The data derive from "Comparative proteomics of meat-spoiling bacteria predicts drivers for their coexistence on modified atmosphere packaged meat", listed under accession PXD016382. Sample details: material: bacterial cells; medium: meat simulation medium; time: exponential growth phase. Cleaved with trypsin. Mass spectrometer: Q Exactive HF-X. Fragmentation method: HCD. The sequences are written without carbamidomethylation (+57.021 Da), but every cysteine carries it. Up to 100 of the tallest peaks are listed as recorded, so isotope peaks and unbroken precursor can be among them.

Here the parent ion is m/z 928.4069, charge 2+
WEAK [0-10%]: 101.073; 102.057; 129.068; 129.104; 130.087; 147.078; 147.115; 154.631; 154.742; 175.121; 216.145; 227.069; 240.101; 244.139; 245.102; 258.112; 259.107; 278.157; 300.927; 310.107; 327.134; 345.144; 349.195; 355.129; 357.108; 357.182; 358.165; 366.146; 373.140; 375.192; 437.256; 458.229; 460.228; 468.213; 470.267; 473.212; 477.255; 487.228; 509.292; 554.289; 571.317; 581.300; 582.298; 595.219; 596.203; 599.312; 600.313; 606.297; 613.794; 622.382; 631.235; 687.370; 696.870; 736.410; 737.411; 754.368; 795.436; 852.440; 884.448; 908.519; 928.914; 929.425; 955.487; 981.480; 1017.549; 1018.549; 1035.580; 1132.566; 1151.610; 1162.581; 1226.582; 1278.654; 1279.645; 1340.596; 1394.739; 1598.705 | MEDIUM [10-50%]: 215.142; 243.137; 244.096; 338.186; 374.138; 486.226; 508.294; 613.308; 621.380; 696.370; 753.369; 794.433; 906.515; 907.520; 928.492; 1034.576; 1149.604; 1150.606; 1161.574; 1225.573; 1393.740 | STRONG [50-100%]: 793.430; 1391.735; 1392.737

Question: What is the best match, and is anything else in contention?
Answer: EQSGNDPM[Oxidation]EVFEQAMK
Probability: 99%

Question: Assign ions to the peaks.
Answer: 101.073 (immonium Q); 102.057 (a1); 129.104 (y1-H2O); 130.087 (y1-NH3); 147.115 (y1); 240.101 (b2-H2O); 258.112 (b2); 278.157 (y2); 327.134 (b3-H2O); 345.144 (b3); 349.195 (y3); 460.228 (y4-NH3); 477.255 (y4); 606.297 (y5); 631.235 (b6); 753.369 (y6); 754.368 (y6 isotope); 852.440 (y7); 981.480 (y8); 1161.574 (y10-CH4SO); 1162.581 (y10-CH4SO isotope); 1225.573 (y10); 1226.582 (y10 isotope); 1340.596 (y11); 1598.705 (y14)

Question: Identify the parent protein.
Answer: Small ribosomal subunit protein uS7 (rpsG, A0AAW9K409, Carnobacterium maltaromaticum), residues 52 to 67.

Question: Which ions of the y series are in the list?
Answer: y1, y2, y3, y4, y5, y6, y7, y8, y10, y11 and y14.